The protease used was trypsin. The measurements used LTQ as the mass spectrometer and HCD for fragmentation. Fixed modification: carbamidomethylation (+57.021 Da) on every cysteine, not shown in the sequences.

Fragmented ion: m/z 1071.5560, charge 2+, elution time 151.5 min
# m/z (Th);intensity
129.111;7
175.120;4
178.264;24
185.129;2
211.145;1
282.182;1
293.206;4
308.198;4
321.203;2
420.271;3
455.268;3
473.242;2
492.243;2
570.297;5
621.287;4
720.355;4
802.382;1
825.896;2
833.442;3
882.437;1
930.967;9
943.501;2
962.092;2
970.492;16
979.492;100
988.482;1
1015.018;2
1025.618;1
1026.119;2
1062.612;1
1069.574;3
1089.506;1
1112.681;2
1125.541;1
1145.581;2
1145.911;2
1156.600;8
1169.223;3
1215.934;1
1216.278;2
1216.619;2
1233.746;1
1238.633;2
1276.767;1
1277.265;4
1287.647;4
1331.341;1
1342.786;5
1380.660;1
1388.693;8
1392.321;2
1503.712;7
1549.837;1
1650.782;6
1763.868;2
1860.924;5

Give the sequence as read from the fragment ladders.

The precursor sits at m/z 1071.5560 with charge 2+, so the neutral mass is 2141.097 Da.

The y-ion series, read from the C-terminus, with a start of 19.018 (water plus a proton):
y1 175.120: +156.102 = R
y? 492.243: +317.123 = a gap consistent with M + W
y? 621.287: +129.044 = E
y? 720.355: +99.068 = V
y? 833.442: +113.087 = L/I
y? 970.492: +137.050 = H
y? 1069.574: +99.082 = V
y? 1156.600: +87.026 = S
y? 1287.647: +131.047 = M
y? 1388.693: +101.046 = T
y? 1503.712: +115.019 = D
y? 1650.782: +147.070 = F
y? 1763.868: +113.086 = L/I
y? 1860.924: +97.056 = P
Subtracting the last y ion from MH+: 281.18 = a gap, not read here

b series | from N-terminus | start H+ (1.007):
b2 185.129: +184.122 = a gap consistent with A + L/I
b3 282.182: +97.053 = P

Combined: <gap 184.122>PPLFDTMSVHLVE<gap 317.123>R. These steps give only the mass of each gap. L stands for leucine or isoleucine, which have the same mass.

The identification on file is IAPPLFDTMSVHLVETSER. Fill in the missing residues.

Gap 184.122 -> IA (184.121)
Gap 317.123 -> TSE (317.122)
Peptide mass: 2141.083 Da (calculated).

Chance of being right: 99%
Identified fragments: 175.12 = y1, 185.13 = b2, 211.15 = internal PL, 282.18 = b3, 308.20 = internal PPL, 455.27 = internal PPLF, 473.24 = internal PLFD, 492.24 = y4, 570.30 = y10-NH3++, 621.29 = y5, 720.36 = y6, 825.90 = y14++, 833.44 = y7, 882.44 = y15++, 930.97 = y16++, 970.49 = y8, 979.49 = y17++, 1015.02 = y18++, 1069.57 = y9, 1156.60 = y10, 1287.65 = y11, 1388.69 = y12, 1503.71 = y13, 1650.78 = y14, 1763.87 = y15, 1860.92 = y16